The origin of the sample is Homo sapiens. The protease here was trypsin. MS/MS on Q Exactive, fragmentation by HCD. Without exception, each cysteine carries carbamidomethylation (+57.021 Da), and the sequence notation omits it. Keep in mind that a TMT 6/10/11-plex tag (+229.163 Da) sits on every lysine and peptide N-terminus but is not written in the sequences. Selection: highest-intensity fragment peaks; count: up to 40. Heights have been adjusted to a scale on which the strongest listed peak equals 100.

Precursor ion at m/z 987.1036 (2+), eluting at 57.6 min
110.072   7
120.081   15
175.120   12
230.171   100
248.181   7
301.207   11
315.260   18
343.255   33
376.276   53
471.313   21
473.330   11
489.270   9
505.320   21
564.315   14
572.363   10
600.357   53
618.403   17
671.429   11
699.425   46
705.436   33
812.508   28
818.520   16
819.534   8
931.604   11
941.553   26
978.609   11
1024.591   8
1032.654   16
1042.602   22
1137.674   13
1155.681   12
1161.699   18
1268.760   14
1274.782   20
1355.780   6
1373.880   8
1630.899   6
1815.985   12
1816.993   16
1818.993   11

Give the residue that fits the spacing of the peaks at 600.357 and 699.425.
With a residue mass of 99.068, valine (V) matches the gap of 99.068.

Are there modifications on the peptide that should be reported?
No reportable modification.

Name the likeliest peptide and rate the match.
LQEVIETLLSLEK
Posterior probability: 0.99

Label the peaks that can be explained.
230.171 = whole tag, 315.260 = a1, 343.255 = b1, 376.276 = y1, 471.313 = b2, 505.320 = y2, 572.363 = a3, 600.357 = b3, 618.403 = y3, 671.429 = a4, 699.425 = b4, 705.436 = y4, 812.508 = b5, 818.520 = y5, 931.604 = y6, 941.553 = b6, 1024.591 = b7-H2O, 1032.654 = y7, 1042.602 = b7, 1137.674 = b8-H2O, 1155.681 = b8, 1161.699 = y8, 1268.760 = b9, 1274.782 = y9

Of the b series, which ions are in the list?
b1, b2, b3, b4, b5, b6, b7, b8 and b9.

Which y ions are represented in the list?
y1, y2, y3, y4, y5, y6, y7, y8 and y9.

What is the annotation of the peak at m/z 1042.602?
m/z 1042.602 is b7: the first 7 residues (LQEVIET), charge 1+.